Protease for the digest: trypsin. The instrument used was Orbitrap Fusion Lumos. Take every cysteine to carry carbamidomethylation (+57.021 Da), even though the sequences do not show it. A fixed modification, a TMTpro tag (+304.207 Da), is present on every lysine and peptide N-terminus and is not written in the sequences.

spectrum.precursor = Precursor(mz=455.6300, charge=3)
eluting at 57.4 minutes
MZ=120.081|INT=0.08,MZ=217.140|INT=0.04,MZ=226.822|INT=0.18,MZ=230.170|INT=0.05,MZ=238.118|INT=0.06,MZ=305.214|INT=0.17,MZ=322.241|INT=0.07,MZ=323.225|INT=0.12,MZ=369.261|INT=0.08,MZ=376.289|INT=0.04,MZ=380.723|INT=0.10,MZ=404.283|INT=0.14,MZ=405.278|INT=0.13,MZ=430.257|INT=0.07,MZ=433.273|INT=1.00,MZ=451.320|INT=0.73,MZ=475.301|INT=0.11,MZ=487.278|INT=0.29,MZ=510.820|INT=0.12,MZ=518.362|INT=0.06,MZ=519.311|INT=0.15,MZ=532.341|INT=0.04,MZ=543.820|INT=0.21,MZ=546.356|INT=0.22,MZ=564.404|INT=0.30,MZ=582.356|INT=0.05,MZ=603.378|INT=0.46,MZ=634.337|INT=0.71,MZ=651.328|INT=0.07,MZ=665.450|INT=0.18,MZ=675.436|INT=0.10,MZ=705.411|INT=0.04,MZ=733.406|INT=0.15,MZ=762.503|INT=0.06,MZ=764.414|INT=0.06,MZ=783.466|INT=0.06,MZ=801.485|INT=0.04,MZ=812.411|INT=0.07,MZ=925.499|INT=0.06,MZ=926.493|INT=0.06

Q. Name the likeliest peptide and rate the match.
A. QIGPTLK 0.99

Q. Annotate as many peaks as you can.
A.
305.214 cleaved tag
405.278 a(1)
433.273 b(1)
451.320 y(1)
518.362 a(2)
546.356 b(2)
564.404 y(2)
603.378 b(3)
665.450 y(3)
762.503 y(4)
783.466 b(5)-H2O
801.485 b(5)

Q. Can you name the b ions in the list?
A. b1, b2, b3 and b5.

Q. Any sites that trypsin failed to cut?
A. Count: 0.